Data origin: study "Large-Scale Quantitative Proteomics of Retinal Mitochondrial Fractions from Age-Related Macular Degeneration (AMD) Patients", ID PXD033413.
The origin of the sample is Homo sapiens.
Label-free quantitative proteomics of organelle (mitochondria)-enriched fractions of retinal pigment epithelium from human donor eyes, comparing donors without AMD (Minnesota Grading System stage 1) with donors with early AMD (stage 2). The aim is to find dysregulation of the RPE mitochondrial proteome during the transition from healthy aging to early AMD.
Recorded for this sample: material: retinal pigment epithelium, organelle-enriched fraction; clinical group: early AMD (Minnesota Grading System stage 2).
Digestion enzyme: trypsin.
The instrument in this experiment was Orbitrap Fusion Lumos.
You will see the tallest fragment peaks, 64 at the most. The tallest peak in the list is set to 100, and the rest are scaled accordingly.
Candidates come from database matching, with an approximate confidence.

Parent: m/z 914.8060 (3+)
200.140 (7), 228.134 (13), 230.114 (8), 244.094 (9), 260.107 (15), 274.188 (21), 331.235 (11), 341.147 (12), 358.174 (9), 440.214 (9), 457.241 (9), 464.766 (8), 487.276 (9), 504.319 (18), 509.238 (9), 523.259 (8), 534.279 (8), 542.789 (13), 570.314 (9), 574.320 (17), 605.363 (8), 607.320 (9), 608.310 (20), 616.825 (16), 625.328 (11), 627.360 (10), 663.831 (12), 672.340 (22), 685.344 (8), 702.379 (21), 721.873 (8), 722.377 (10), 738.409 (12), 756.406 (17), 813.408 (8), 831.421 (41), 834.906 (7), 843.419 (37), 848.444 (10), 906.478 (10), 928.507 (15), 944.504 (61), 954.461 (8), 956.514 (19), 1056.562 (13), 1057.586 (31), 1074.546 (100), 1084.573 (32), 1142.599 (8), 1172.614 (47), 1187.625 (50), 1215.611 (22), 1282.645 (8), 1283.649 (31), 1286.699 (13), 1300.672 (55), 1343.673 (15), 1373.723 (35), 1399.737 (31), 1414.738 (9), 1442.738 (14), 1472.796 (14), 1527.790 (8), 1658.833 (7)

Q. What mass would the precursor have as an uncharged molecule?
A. Taking the proton mass 1.00728 off the m/z and then multiplying by 3 gives 2741.396 Da.

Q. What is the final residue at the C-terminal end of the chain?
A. That is lysine (K).

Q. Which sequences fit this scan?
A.
1) RVNKEESLQMQVQDILEQNEALK, 99%

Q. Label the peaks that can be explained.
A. int. QV-CO (200.140); int. QV (228.134); int. QD (244.094); int. QM (260.107); y3 (331.235); b9-NH3++ (534.279); b9++ (542.789); y5 (574.320); b10++ (608.310); b5 (627.360); b11-NH3++ (663.831); b11++ (672.340); y6-NH3 (685.344); y6 (702.379); b12++ (721.873); b12++ M+1 (722.377); b6 (756.406); y7-H2O (813.408); y7 (831.421); b14-NH3++ (834.906); y8 (944.504); b8 (956.514); y9 (1057.586); b9 (1084.573); y10 (1172.614); b10 (1215.611); y11-NH3 (1283.649); y11 (1300.672); b11 (1343.673); y12 (1399.737); a12 (1414.738); b12 (1442.738); y13 (1527.790); y14 (1658.833)
Looks chimeric with: QTQVSVLPEGGETPLFK (2+, m/z 915.48): b2 (230.114); b3 (358.174); b4 (457.241); y4 (504.319); y5 (605.363); y8 (848.444); y10 (1074.546); y11 (1187.625); y12 (1286.699); y13 (1373.723); y14 (1472.796)